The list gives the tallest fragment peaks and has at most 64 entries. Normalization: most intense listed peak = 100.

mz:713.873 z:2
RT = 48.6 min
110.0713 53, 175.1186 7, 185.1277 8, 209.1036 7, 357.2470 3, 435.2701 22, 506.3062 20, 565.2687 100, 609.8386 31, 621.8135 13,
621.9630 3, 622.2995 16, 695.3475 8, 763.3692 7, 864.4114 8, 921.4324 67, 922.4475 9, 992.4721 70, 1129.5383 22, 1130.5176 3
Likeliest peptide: ALIHAGTGNGSVSSR
Conf.: tentative
Alternatives: AIIHAGTGNGSVSSR (tentative)
Precursor neutral mass: 1425.731 Da
Peaks accounted for (first sequence): 110.0713 -> immonium H, 175.1186 -> y1, 185.1277 -> b2, 209.1036 -> internal HA, 435.2701 -> b4, 506.3062 -> b5, 565.2687 -> y12²⁺, 621.8135 -> y13²⁺, 763.3692 -> y8, 864.4114 -> y9, 921.4324 -> y10, 992.4721 -> y11, 1129.5383 -> y12

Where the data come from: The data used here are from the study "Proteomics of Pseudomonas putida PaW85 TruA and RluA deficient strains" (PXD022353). Organism: Pseudomonas putida KT2440. The sample: strain: PaW85 (KT2440 isogenic); material: whole cells; genotype: wild type; medium: M9 glucose + casamino acids; time: mid-log phase. Cleaved with trypsin. Instrument: LTQ Orbitrap XL.